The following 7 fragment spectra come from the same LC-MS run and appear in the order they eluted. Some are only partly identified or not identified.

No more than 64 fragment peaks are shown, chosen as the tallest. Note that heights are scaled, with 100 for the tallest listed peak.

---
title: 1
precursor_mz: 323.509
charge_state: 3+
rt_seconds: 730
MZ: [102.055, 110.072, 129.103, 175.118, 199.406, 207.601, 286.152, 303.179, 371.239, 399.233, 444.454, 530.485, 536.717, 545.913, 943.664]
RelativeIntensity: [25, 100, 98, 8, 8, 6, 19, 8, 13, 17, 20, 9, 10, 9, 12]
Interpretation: no reliable match

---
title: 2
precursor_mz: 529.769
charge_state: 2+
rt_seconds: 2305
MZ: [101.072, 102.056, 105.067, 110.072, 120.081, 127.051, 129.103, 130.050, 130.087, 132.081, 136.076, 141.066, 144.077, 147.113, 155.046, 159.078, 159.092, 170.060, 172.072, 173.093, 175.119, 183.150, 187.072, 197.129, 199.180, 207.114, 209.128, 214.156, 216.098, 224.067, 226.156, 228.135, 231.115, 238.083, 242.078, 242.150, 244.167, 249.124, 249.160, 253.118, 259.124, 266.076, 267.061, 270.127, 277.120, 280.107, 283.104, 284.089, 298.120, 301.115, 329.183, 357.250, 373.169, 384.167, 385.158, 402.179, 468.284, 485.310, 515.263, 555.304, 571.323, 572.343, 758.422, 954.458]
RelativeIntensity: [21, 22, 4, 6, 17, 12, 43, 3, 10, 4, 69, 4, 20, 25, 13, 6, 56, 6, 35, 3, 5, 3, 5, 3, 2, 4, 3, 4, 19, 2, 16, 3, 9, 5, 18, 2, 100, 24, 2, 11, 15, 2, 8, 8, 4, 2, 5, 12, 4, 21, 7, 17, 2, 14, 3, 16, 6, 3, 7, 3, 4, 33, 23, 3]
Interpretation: TGGWLYFSK (0.45)
Peak identities: Y immonium = 136.076 | W immonium = 159.092 | y(1)-H2O+ = 129.103 | y(1)+ = 147.113 | b(3)+ = 216.098 | F immonium = 120.081 | b(4)+ = 402.179 | b(4)-H2O+ = 384.167 | y(1)-NH3+ = 130.087 | b(5)+ = 515.263 | y(5)++ = 329.183 | b(2)+ = 159.078 | b(2)-H2O+ = 141.066

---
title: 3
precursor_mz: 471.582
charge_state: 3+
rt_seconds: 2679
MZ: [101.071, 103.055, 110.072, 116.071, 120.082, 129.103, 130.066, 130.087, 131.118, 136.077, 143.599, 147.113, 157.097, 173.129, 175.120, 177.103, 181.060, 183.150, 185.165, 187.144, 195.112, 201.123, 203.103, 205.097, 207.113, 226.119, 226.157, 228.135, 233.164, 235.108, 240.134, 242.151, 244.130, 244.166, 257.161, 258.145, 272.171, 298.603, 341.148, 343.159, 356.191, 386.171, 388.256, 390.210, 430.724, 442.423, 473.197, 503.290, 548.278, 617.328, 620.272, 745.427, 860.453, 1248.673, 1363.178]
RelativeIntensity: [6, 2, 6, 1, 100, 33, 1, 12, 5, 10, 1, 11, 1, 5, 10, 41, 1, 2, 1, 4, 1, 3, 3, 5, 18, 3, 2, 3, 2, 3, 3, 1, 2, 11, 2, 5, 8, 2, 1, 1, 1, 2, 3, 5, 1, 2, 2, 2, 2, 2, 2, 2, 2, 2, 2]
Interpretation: unassigned

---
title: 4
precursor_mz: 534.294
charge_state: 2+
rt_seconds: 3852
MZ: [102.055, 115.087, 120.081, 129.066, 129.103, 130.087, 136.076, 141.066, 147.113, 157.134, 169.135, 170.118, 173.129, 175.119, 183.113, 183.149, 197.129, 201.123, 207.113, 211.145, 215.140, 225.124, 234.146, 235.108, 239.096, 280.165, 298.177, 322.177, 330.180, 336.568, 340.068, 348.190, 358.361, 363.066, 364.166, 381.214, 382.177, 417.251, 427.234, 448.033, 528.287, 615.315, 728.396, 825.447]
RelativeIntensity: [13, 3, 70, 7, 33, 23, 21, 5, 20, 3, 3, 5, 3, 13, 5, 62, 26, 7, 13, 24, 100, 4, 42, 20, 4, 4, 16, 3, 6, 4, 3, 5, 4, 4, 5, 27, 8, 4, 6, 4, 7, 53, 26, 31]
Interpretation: ELPLSFFSK (0.98)
Peak identities: a(2)+ = 215.140 | F immonium = 120.081 | int(LP-CO) = 183.149 | y(5)+ = 615.315 | y(2)+ = 234.146 | y(1)-H2O+ = 129.103 | y(7)+ = 825.447 | y(3)+ = 381.214 | y(6)+ = 728.396 | int(LP) = 211.145 | y(1)-NH3+ = 130.087 | int(SF) = 235.108 | y(1)+ = 147.113 | int(PLS) = 298.177 | a(1)+ = 102.055 | int(SF-CO) = 207.113 | int(SFF) = 382.177 | y(4)+ = 528.287 | int(LS) = 201.123 | int(LSF-H2O) = 330.180 | int(LS-H2O) = 183.113 | int(LSF) = 348.190 | int(SFF-H2O) = 364.166 | int(PLS-H2O) = 280.165 | b(2)-H2O+ = 225.124 | int(LS-CO) = 173.129 | b(3)-H2O+ = 322.177

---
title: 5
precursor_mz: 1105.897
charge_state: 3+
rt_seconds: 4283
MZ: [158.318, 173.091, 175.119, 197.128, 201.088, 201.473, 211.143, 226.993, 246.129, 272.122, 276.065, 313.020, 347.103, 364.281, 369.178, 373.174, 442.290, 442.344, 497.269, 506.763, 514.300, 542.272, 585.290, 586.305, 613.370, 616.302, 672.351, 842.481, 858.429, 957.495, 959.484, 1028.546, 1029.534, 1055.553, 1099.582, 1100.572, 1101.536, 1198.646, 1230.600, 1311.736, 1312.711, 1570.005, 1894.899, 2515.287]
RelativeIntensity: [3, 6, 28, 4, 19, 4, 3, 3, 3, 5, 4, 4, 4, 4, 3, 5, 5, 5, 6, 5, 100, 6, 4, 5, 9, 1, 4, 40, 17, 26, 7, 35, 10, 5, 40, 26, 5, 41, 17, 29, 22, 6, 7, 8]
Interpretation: no peptide assigned
Several fragments fit a peptide of similar m/z: GTGGTKNELTAAEIAEADC[Carbamidomethyl]IIVAADTQVPLER [z=3] - y(1)+ = 175.119 | y(4)+ = 514.300 | y(5)+ = 613.370 | b(7)+ = 616.302 | b(9)+ = 858.429 | y(8)+ = 957.495 | b(10)+ = 959.484 | y(11)+ = 1198.646 | b(13)+ = 1230.600

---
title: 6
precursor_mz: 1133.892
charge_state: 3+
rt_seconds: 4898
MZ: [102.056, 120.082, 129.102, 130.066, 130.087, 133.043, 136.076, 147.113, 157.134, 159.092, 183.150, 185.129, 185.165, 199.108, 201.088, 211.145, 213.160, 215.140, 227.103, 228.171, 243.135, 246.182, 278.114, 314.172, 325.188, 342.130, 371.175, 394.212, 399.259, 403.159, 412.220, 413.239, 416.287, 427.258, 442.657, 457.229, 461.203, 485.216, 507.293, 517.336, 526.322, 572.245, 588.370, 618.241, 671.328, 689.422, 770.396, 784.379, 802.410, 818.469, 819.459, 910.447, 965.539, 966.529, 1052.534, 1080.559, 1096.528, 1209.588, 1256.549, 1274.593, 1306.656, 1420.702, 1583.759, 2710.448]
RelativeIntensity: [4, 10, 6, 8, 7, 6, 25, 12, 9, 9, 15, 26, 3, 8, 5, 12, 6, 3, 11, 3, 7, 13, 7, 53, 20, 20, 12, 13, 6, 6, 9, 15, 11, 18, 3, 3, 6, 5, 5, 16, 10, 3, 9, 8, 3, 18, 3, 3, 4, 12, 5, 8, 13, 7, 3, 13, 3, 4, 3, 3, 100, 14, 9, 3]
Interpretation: no confident match

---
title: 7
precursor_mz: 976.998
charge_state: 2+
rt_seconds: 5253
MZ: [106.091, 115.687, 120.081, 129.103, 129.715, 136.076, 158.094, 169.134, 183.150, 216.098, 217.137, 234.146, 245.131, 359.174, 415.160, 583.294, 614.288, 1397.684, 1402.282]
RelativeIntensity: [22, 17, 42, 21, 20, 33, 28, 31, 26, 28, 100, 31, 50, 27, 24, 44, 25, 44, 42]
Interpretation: IMNAGGDIADVLSIFAMSK (0.60)
Peak identities: a(2)+ = 217.137 | b(2)+ = 245.131 | y(5)+ = 583.294 | F immonium = 120.081 | y(2)+ = 234.146 | b(3)+ = 359.174 | y(1)-H2O+ = 129.103

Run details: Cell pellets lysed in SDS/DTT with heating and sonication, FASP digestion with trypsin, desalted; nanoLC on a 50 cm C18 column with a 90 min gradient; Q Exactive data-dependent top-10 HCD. Sample details: material: cell pellet. The enzyme used for digestion was trypsin. MS used: Q Exactive.